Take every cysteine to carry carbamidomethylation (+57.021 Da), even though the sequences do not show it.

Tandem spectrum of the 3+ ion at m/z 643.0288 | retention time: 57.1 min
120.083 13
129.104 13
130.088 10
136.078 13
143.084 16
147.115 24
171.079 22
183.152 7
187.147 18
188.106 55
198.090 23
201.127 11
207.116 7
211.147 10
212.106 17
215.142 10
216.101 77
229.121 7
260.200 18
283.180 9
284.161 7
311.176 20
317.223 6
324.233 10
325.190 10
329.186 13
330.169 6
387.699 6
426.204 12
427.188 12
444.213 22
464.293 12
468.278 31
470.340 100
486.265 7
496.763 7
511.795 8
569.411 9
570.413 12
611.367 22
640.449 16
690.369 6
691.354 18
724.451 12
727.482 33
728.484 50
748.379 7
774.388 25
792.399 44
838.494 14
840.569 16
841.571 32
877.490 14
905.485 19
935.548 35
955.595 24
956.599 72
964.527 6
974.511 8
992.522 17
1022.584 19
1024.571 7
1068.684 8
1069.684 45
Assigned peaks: y1 +K 147.115; y3 +AV 317.223; y4 +F 464.293; y5 +F 611.367; y6 +I 724.451; y7 +N 838.494; y8 +P 935.548; y8²⁺ 468.278; y9 +S 1022.584; y9²⁺ 511.795; b5 691.354; b6 +T 792.399; b7 +I 905.485; b8 +S 992.522; b8²⁺ 496.763; y1-H2O 129.104; y1-NH3 130.088; b6-H2O 774.388; b6-H2O²⁺ 387.699; b8-H2O 974.511; a7 877.490; a8 964.527; int PNI 325.190; int PNIFFA 690.369; Imm-F 120.083; Imm-Y 136.078
Best hit: IREYETISPNIFFAVK, fairly high
Calculated monoisotopic mass: 1926.0251 Da
Cleavages seen: 10 of 15
Source protein: Alpha-acetolactate decarboxylase (budA, A0A1D2KW41)
Organism: Brochothrix thermosphacta
Probable co-eluting peptide: NTLDLSAVPILK/2 at m/z 642.39, with b2 216.101; y2 260.200; b3 329.186; b4 444.213; y4 470.340; y5 569.411; y6 640.449; y7 727.482; y8 840.569; y9 955.595; y10 1068.684

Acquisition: Sample details: material: bacterial cells; medium: meat simulation medium; time: exponential growth phase. The proteins were cleaved with trypsin. The mass spectrometer used was Q Exactive HF-X, with HCD as the fragmentation method.